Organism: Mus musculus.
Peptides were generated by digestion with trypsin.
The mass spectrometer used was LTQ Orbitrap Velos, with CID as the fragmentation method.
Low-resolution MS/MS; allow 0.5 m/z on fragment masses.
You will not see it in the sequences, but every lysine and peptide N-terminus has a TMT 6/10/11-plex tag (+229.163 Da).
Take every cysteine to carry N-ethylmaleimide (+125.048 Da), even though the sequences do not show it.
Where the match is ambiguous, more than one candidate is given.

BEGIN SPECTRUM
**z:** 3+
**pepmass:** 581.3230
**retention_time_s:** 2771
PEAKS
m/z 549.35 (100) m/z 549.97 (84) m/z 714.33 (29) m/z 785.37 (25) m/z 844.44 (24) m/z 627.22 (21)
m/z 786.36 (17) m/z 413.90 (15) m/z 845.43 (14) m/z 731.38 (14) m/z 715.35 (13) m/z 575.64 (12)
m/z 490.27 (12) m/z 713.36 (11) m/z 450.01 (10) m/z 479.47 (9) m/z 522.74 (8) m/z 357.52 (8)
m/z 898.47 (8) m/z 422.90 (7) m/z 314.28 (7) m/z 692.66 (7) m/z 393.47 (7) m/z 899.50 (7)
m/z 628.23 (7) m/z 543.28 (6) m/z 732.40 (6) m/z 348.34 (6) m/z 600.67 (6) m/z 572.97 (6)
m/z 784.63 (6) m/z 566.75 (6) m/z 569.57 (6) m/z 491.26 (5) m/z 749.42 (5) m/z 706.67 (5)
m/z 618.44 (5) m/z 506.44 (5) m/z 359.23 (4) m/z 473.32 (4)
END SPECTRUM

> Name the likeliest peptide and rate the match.
TPDTSLLASHMLAR
P(correct): 99%

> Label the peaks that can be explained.
549.35 is b9-H2O 2+ | 549.97 is y10 2+ | 714.33 is y6 | 785.37 is y7 | 844.44 is b6 | 627.22 is y5 | 845.43 is b6 isotope | 731.38 is b5 | 715.35 is y6 isotope | 575.64 is precursor-H2O 3+ | 490.27 is y4 | 713.36 is b5-H2O | 450.01 is y8 2+ | 479.47 is b7 2+ | 898.47 is y8 | 314.28 is y5 2+ | 628.23 is y5 isotope | 543.28 is b3 | 732.40 is b5 isotope | 784.63 is b13 2+ | 491.26 is y4 isotope | 359.23 is y3 | 473.32 is y4-NH3